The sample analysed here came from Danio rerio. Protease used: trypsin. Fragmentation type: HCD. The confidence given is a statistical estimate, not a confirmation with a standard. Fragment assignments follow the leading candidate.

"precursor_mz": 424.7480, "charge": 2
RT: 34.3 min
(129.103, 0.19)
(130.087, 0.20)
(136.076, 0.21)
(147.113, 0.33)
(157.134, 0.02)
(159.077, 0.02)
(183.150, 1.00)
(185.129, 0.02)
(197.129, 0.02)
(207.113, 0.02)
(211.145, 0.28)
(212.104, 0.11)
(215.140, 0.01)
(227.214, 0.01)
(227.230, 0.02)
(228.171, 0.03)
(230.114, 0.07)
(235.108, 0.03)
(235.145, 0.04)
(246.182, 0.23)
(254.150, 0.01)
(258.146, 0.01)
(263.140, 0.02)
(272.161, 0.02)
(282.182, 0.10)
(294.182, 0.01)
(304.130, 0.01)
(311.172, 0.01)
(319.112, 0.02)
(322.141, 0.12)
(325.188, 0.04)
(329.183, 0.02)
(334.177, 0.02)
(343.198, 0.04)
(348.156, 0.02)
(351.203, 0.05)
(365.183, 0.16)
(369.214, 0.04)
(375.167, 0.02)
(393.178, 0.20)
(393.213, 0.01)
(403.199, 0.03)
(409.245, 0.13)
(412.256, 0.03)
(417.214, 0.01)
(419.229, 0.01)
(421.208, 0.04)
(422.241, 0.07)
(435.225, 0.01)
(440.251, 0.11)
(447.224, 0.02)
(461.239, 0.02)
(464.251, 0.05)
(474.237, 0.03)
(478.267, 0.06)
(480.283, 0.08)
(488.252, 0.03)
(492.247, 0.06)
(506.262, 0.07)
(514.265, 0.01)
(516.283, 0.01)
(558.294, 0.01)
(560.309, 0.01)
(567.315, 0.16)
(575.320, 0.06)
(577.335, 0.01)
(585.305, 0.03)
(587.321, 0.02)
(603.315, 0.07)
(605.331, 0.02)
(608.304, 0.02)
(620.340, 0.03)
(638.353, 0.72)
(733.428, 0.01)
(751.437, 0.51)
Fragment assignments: 147.11: y1 +K, 246.18: y2 +V, 409.25: y3 +Y, 480.28: y4 +A, 567.32: y5 +S, 638.35: y6 +A, 751.44: y7 +L, 211.15: b2 +PL, 282.18: b3 +A, 369.21: b4 +S, 440.25: b5 +A, 603.32: b6 +Y, 129.10: y1-18, 130.09: y1-17, 228.17: y2-18, 620.34: y6-18, 733.43: y7-18, 351.20: b4-18, 422.24: b5-18, 585.31: b6-18, 183.15: a2, 412.26: a5, 575.32: a6, 157.13: int(LA-28), 159.08: int(AS), 185.13: int(LA), 207.11: int(AY-28), 212.10: int(ASA-18), 230.11: int(ASA), 235.11: int(AY), 235.15: int(YV-28), 254.15: int(LAS-18), 263.14: int(YV), 272.16: int(LAS), 304.13: int(SAY-18), 322.14: int(SAY), 334.18: int(AYV), 343.20: int(LASA), 393.18: int(ASAY), 421.21: int(SAYV), 136.08: immonium Y
Sequence: PLASAYVK [secure]
Mods: none | Theoretical neutral mass: 847.4804 Da | Share of listed intensity explained: 86% | Backbone bonds with an ion: 7 of 7 | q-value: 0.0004 | Neutral mass: 847.481 Da | Residues the ladder does not order: none